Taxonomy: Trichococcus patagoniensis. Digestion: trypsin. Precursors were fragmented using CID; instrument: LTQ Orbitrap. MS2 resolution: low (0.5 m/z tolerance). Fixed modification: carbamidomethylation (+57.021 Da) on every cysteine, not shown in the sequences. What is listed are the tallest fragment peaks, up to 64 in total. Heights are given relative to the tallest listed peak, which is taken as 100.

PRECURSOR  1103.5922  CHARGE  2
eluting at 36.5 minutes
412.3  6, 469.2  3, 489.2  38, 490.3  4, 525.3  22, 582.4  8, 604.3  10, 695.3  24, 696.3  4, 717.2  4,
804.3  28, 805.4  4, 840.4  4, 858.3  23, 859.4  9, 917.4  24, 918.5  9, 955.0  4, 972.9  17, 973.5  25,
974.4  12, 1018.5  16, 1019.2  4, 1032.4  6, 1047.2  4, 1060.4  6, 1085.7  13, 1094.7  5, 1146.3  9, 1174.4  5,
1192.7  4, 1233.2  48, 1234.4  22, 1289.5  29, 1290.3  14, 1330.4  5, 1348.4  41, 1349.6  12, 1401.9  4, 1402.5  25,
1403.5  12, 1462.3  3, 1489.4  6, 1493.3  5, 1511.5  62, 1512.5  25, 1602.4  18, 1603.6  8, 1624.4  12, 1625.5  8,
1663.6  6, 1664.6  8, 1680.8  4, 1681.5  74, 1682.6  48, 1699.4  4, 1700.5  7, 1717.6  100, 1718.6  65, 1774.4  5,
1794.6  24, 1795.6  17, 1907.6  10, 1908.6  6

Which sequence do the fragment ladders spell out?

The precursor appears at m/z 1103.5922 with charge 2+; its neutral mass is 2205.170 Da.

y ladder, starting at 19.018 for water plus a proton, read from the C-terminus:
y? 489.2: +470.2 = a gap (residues unknown)
y? 604.3: +115.1 = D
y? 717.2: +112.9 = L/I
y? 804.3: +87.1 = S
y? 917.4: +113.1 = L/I
y? 1146.3: +228.9 = a gap that may be D + N, or K/Q + T (this step gives no order)
y? 1233.2: +86.9 = S
y? 1348.4: +115.2 = D
y? 1511.5: +163.1 = Y
y? 1624.4: +112.9 = L/I
y? 1681.5: +57.1 = G
y? 1794.6: +113.1 = L/I
y? 1907.6: +113.0 = L/I
Step from the last y ion to MH+: 298.6 = a gap (residues unknown)

We read the b series from the N-terminus, starting from a proton (1.007):
b? 412.3: +411.3 = a gap (residues unknown)
b? 525.3: +113.0 = L/I
b? 582.4: +57.1 = G
b? 695.3: +112.9 = L/I
b? 858.3: +163.0 = Y
b? 973.5: +115.2 = D
b? 1060.4: +86.9 = S
b? 1174.4: +114.0 = N
b? 1289.5: +115.1 = D
b? 1402.5: +113.0 = L/I
b? 1489.4: +86.9 = S
b? 1602.4: +113.0 = L/I
b? 1717.6: +115.2 = D
(MH+ - H2O) less the final b ion: 470.6 = a gap (residues unknown)

Reading, N- to C-terminus: {298.6}LLGLYDSNDLSLD{470.2} (unresolved stretches are given as masses). L stands for leucine or isoleucine, which have the same mass.

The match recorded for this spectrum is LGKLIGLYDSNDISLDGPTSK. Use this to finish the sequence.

Gap 298.6 -> LGK (298.200)
Gap 470.2 -> GPTSK (470.249)
Peptide mass: 2205.153 Da (calculated).

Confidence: 99%
Fragment ions: b4 412.3 | y5 489.2 | y5 iso1 490.3 | b5 525.3 | b6 582.4 | y6 604.3 | b7 695.3 | b7 iso1 696.3 | y7 717.2 | y8 804.3 | y8 iso1 805.4 | b8-H2O 840.4 | b8 858.3 | b8 iso1 859.4 | y9 917.4 | y9 iso1 918.5 | b9 973.5 | b9 iso1 974.4 | y19²⁺ 1018.5 | b10 1060.4 | y11 1146.3 | b11 1174.4 | y12 1233.2 | y12 iso1 1234.4 | b12 1289.5 | b12 iso1 1290.3 | y13-H2O 1330.4 | y13 1348.4 | y13 iso1 1349.6 | b13 1402.5 | b13 iso1 1403.5 | b14 1489.4 | y14 1511.5 | y14 iso1 1512.5 | b15 1602.4 | b15 iso1 1603.6 | y15 1624.4 | y15 iso1 1625.5 | y16-H2O 1663.6 | y16-NH3 1664.6 | y16 1681.5 | y16 iso1 1682.6 | b16 1717.6 | b16 iso1 1718.6 | y17 1794.6 | y17 iso1 1795.6 | y18 1907.6 | y18 iso1 1908.6